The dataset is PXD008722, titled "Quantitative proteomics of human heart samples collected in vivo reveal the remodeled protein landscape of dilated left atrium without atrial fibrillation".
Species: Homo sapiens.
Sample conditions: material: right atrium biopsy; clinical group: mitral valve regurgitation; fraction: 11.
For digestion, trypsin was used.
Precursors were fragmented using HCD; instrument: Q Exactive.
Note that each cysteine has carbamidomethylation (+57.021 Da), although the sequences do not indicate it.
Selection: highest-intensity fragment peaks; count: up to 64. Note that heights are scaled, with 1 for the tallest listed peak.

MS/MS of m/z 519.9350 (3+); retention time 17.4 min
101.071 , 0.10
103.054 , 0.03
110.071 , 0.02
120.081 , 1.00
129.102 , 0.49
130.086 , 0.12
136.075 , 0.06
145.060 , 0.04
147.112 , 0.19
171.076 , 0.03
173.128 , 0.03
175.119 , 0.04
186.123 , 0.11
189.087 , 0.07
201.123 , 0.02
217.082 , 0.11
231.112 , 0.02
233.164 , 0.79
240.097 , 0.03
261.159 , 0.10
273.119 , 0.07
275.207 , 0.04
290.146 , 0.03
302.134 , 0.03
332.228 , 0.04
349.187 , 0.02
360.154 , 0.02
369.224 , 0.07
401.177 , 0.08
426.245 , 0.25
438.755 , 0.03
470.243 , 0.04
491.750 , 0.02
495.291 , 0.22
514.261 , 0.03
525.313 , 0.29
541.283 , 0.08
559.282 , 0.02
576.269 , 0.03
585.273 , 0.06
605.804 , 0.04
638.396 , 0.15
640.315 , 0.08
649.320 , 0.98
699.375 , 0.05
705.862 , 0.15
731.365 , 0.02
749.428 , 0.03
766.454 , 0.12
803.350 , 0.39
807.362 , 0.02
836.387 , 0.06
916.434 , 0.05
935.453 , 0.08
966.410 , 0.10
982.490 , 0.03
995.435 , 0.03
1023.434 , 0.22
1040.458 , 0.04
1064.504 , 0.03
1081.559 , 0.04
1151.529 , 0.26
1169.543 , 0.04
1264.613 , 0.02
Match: FISEVSREDYGKK
Estimated confidence: 0.99
Not ruled out: -
Chemical formula: C69H108N18O23; Theoretical neutral mass: 1556.7835 Da; Explained intensity: 62%; Cleavages seen: 9 of 12; From protein: Cardiomyopathy-associated protein 5 (CMYA5, Q8N3K9); Location: 2280-2292; Neutral mass: 1556.783 Da
Fragment matches: 147.11 is y1 +K, 275.21 is y2 +K, 332.23 is y3 +G, 495.29 is y4 +Y, 982.49 is y8, 491.75 is y8++, 1081.56 is y9 +V, 541.28 is y9++, 605.80 is y10++ +E, 649.32 is y11++ +S, 705.86 is y12++ +I, 261.16 is b2 +FI, 129.10 is y1-H2O, 130.09 is y1-NH3, 640.32 is y11-H2O++, 233.16 is a2, 514.26 is prec-NH3+++, 173.13 is int. IS-CO, 186.12 is int. GK, 189.09 is int. SE-CO, 201.12 is int. IS, 217.08 is int. SE, 349.19 is int. YGK, 120.08 is imm F, 136.08 is imm Y
Likely interfering peptide: SGQQIVGPPR [z=2] - 145.06 is b2, 175.12 is y1, 273.12 is b3, 369.22 is y3, 401.18 is b4, 426.25 is y4, 525.31 is y5, 638.40 is y6, 766.45 is y7